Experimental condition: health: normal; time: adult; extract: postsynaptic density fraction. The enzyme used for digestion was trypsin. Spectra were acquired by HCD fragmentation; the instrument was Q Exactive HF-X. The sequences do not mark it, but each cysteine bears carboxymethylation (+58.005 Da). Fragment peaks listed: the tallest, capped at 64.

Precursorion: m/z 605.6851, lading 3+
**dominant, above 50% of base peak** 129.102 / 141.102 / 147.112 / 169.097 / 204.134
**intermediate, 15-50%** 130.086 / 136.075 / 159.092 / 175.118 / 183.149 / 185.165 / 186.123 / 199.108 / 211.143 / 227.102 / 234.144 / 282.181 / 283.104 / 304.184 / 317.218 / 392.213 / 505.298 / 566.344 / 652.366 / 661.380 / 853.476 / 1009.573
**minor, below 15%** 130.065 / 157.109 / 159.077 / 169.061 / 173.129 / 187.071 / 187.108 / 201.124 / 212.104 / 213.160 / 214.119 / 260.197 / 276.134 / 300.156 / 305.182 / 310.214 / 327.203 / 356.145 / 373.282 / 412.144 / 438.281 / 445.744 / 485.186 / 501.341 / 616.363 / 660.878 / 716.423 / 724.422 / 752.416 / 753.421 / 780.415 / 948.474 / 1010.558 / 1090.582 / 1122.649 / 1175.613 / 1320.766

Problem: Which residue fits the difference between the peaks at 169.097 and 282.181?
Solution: Observed difference: 113.084. Matching residue: leucine or isoleucine (L/I). Residue mass: 113.084.

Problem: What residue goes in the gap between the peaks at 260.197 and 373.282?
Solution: The match is leucine or isoleucine (L/I): gap 113.085, residue mass 113.084.

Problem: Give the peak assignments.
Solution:
147.112 → y1 +K
260.197 → y2 +L
373.282 → y3 +L
716.423 → y6 +EVD
853.476 → y7 +H
1009.573 → y9 +GV
1122.649 → y10 +L
1320.766 → y12 +PT
660.878 → y12++
169.097 → b2 +AP
282.181 → b3 +I
129.102 → y1-H2O
130.086 → y1-NH3
652.366 → y12-NH3++
141.102 → a2
310.214 → int(PIV)
327.203 → int(IVN)
661.380 → y12++ isotope

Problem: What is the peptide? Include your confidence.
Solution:
#1 APIVNPTLGVHEVDLLK (prob. 0.99)

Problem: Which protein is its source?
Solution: NAD(P) transhydrogenase, mitochondrial (NNT, F7HV59, Callithrix jacchus), residues 130 to 146.

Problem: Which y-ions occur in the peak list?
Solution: y1, y2, y3, y6, y7, y9, y10 and y12.

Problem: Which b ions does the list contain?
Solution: b2 and b3.